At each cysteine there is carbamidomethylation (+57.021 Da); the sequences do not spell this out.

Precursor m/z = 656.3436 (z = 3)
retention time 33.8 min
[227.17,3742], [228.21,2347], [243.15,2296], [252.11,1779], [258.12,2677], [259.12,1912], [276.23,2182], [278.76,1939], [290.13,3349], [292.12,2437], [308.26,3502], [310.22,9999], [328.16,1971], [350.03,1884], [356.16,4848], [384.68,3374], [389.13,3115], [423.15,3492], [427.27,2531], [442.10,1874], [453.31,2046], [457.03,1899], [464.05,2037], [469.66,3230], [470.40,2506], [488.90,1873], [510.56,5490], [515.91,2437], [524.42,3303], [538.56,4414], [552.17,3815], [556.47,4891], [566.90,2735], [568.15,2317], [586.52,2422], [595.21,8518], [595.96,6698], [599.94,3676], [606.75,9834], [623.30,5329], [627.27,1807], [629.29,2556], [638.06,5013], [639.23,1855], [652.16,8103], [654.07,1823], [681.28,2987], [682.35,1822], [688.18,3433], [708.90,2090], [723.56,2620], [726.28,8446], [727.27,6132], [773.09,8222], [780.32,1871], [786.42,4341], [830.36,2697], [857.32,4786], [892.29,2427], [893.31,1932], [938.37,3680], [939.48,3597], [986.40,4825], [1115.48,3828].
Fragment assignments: {"310.22": "y2 +YK", "423.15": "y3 +I", "552.17": "y4 +E", "892.29": "y7 +NLI", "830.36": "y13++", "599.94": "y14+++ +H", "623.30": "y15+++ +A", "308.26": "b3 +VAH", "726.28": "b6 +FRD", "938.37": "b8 +PD", "469.66": "b8++", "538.56": "b9++ +H", "595.21": "b10++ +N", "652.16": "b11++ +L", "773.09": "b13++ +IE", "292.12": "y2-H2O", "427.27": "a4"}
Candidate: VAHFRDPDHNLIEIYK (near certain, 99%)
PTMs: none
Molecular formula: C90H135N25O25
Precursor mass error: +1.5 ppm
Share of listed intensity explained: 36%
Bonds covered: 11 of 15
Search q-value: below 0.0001

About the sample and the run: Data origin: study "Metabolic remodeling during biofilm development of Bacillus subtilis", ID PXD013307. The sample was obtained from Bacillus subtilis subsp. subtilis NCIB 3610 = ATCC 6051 = DSM 10. Sample details: strain: NCIB 3610; material: pellicle biofilm cells; time: 32 h. The protease here was trypsin. Fragmentation: HCD. Fragments were measured at unit resolution, so match them within 0.5 m/z.